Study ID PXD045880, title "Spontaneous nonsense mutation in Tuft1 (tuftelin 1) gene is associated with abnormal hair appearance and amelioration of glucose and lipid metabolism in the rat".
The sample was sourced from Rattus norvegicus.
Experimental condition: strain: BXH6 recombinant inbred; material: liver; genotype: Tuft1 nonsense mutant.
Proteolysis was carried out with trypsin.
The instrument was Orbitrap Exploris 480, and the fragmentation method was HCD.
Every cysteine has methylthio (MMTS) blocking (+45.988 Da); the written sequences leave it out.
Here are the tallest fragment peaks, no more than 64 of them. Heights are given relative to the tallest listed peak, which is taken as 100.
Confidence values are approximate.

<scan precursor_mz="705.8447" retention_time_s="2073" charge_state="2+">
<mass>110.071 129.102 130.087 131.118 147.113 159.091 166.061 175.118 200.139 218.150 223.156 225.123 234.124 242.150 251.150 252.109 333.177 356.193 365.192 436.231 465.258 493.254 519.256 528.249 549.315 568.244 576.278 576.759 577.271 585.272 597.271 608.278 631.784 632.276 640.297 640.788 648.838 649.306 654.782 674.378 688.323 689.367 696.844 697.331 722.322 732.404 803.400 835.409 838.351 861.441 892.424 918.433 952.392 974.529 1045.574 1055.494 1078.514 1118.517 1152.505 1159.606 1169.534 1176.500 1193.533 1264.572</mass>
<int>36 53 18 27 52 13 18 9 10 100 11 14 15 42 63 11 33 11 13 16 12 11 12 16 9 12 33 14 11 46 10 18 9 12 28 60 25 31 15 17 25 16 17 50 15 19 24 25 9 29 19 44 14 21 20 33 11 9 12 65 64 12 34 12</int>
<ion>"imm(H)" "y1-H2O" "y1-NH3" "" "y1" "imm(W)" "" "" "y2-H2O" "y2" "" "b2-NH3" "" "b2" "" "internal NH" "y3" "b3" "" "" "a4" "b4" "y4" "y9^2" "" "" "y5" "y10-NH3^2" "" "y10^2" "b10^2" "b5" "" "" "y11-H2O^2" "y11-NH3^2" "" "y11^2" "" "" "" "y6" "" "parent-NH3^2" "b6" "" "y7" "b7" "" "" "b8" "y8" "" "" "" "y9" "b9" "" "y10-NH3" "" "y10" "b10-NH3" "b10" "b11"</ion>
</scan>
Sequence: IQNHDNLGWDAK
Probability: 99%
Alternative assignments: none found
Calculated mass: 1409.6688 Da
Bonds covered: 11 of 11
Organism: Rattus norvegicus
Neutral mass: 1409.675 Da
Residues the ladder does not order: none
Likely interfering peptide: LHNAIEGTAQLSR [z=2] - y1 175.12, b2 251.15, b3 365.19, b4 436.23, b5 549.32, y7 732.40, y8 861.44, y9 974.53, y11 1159.61